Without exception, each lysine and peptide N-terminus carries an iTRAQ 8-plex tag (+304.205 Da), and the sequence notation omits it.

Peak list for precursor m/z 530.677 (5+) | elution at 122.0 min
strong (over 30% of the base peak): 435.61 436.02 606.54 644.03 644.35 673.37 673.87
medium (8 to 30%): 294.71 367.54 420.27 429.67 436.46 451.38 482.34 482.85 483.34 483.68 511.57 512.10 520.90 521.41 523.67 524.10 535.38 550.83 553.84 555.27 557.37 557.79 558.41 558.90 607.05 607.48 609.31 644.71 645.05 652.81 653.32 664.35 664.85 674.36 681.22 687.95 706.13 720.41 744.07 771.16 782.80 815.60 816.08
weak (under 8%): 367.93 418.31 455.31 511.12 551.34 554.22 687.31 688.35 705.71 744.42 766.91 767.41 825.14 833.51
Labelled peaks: y8 3+ = 435.61; b9 2+ = 673.37; y12 3+ = 606.54; b1 = 420.27; b4 = 720.41; y8 2+ = 652.81; b2 = 535.38; y1 = 451.38; b5 = 833.51
Suggested sequence: DDGQLFHIDFGHFLDHK
Match confidence: confident, 98%
PTMs: only the fixed ones | Elemental formula: C108[13C]14H177N31[15N]2O33 | Intensity explained: 28% | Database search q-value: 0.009 | Protein match: Phosphatidylinositol 4,5-bisphosphate 3-kinase catalytic subunit alpha isoform (Pik3ca, P42337) | Residues: 925-941 | Species: Mus musculus | Precursor neutral mass: 2648.349 Da | Order not shown by the fragments: G3-Q4, F6-D9, F10-H16

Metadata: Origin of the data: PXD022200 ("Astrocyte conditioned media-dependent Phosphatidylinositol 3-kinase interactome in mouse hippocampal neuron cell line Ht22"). Origin (species): Mus musculus. The sample: strain: Ht22; material: cells; extract: PI3K p85 immunoprecipitate; mixed channels: astrocyte conditioned media x3, cell-free media x3, blocking-peptide negative control. Digestion protease: trypsin. Precursors were fragmented using CID; instrument: Orbitrap Fusion. Low-resolution MS/MS; allow 0.5 m/z on fragment masses.